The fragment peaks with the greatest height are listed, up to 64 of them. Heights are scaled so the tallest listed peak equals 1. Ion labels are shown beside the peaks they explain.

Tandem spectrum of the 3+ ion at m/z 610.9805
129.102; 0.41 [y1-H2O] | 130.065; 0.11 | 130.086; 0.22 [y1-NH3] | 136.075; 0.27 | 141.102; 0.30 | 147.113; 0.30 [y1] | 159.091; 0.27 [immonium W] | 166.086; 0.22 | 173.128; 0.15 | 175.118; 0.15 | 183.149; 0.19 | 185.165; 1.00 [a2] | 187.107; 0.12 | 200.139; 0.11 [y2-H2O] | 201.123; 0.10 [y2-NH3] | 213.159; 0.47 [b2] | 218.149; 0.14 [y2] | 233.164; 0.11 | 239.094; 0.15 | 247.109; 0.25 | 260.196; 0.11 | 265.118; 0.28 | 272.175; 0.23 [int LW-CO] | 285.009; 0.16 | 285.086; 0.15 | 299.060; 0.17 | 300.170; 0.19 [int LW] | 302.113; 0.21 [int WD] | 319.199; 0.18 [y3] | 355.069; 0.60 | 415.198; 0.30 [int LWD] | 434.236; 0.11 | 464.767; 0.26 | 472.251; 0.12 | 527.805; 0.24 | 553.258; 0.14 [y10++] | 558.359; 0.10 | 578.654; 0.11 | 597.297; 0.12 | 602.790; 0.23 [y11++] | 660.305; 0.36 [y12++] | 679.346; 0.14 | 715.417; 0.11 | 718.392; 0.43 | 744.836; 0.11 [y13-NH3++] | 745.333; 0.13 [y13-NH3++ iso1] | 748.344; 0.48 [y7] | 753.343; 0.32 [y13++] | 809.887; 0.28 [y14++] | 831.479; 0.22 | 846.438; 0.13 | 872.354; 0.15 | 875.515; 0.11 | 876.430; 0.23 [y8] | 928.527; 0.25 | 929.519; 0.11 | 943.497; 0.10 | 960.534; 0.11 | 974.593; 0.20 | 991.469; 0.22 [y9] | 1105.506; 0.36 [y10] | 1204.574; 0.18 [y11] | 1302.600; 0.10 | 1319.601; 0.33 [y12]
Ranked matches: {"LVLWDVNDKGNEETAK": 0.99}
Modifications: none
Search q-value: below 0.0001
From protein: Uncharacterized protein (MEDL_32230, A0A8S3SCU9)
Location: 80-95
Protein's organism: Mytilus edulis
Neutral mass: 1829.920 Da
Residues the ladder does not order: L1-V2, G10-E13

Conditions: Sample origin: Mytilus edulis. Recorded for this sample: material: digestive gland mitochondria; extract: phosphoprotein enrichment; treatment: hypoxia-reoxygenation (10 min anoxia, 15 min reoxygenation). Proteolysis was carried out with trypsin. The spectra were recorded on Q Exactive.